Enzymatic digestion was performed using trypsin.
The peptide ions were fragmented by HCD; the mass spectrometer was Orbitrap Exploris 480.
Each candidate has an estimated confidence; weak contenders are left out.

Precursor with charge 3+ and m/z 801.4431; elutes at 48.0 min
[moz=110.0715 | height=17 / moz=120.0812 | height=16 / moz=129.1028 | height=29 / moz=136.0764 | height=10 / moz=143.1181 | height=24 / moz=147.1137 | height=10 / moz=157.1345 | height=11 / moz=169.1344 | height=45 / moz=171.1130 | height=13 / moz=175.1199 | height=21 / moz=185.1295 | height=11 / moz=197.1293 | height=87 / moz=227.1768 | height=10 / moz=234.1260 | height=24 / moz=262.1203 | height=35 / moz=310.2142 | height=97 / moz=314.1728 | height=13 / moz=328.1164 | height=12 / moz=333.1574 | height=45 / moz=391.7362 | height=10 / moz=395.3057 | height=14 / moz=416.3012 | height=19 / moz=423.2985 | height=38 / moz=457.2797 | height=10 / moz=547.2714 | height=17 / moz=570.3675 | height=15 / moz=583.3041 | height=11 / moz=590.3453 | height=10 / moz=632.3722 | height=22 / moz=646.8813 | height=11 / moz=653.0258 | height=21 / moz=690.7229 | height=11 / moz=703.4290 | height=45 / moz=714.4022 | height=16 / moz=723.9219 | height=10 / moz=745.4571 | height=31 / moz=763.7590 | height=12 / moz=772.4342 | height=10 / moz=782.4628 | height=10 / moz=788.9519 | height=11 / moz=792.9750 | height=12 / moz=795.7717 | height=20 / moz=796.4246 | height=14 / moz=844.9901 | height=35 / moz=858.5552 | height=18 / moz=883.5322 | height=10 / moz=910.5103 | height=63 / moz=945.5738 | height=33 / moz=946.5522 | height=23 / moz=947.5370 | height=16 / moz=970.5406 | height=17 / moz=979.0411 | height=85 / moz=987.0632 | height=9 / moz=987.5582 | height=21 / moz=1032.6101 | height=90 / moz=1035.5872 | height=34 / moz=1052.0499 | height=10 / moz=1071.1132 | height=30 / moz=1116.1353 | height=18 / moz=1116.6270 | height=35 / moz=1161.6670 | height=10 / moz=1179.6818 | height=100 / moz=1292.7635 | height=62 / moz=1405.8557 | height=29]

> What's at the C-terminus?
Arginine [R].

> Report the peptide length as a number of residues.
The peptide is 21 residues long.

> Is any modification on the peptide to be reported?
Negative.

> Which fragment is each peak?
immonium H 110.0715
immonium F 120.0812
LG-CO internal 143.1181
AL-CO internal 157.1345
LG internal 171.1130
y1 175.1199
AL internal 185.1295
IL internal 227.1768
a2 234.1260
b2 262.1203
b3 333.1574
y7++ 391.7362
b9++ 547.2714
b5 583.3041
y11-NH3++ 590.3453
y12-NH3++ 646.8813
y18+++ 690.7229
y19+++ 714.4022
y13++ 723.9219
y7 782.4628
precursor-NH3+++ 795.7717
y15++ 844.9901
y16++ 910.5103
y9 970.5406
y17++ 979.0411
y18++ 1035.5872
y19++ 1071.1132
y11-NH3 1179.6818
y12-NH3 1292.7635

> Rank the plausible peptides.
NFALHMLEHILLGMPGSPLRR
Posterior probability: 99%